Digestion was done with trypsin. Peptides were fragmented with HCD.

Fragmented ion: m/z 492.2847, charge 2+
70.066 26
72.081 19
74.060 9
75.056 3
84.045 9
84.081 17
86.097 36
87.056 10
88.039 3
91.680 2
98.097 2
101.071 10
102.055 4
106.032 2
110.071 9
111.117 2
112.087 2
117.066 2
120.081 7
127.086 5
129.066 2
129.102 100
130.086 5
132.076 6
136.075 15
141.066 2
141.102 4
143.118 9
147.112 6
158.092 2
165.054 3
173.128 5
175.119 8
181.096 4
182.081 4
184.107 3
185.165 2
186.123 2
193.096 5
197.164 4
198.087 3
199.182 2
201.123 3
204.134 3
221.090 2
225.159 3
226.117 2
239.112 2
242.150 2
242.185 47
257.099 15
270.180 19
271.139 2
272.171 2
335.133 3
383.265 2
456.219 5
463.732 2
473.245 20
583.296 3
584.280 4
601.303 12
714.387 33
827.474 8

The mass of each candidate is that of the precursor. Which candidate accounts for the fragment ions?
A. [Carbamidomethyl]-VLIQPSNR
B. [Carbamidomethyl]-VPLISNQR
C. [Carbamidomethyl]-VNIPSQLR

A, i.e. [Carbamidomethyl]-VLIQPSNR. A count of matched b and y ions gives 7 for A, 2 for B and 3 for C.

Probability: 85%
Fragment assignments:
imm(P) 70.066
imm(V) 72.081
imm(Q-NH3) 84.045
imm(L/I) 86.097
imm(N) 87.056
imm(Q) 101.071
imm(R-NH3) 112.087
a1 129.102
y1-NH3 158.092
y1 175.119
int. QP 226.117
int. IQ 242.150
a2 242.185
b2 270.180
b3 383.265
y4-NH3 456.219
y4 473.245
y5-H2O 583.296
y5-NH3 584.280
y5 601.303
y6 714.387
y7 827.474